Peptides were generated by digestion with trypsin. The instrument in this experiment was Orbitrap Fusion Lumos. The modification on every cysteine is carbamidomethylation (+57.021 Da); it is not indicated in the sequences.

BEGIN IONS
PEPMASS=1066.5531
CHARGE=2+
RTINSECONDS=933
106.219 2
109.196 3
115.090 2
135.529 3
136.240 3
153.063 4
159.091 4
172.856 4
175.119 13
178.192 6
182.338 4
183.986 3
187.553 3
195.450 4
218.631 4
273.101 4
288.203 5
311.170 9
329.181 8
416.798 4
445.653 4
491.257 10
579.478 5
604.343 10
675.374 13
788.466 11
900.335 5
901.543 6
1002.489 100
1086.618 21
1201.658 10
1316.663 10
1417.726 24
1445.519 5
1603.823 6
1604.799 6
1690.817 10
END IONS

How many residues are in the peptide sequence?
20 amino acid residues.

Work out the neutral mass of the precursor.
Taking the proton mass 1.00728 off the m/z and then multiplying by 2 gives 2131.092 Da.

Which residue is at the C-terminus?
Arginine, R.

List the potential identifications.
* GLGTLSWTDDGQLLALSTQR, confident

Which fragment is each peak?
1417.726 y13
1086.618 y10
675.374 y6
175.119 y1
788.466 y7
1201.658 y11
491.257 y4
604.343 y5
1690.817 y15
1316.663 y12
311.170 b4-H2O
329.181 b4
901.543 y8
1603.823 y14
159.091 immonium W

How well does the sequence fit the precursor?
The deviation from the calculated m/z of 1066.5527 is +0.3 ppm.

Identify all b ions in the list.
b4.

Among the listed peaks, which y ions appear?
y1, y4, y5, y6, y7, y8, y10, y11, y12, y13, y14 and y15.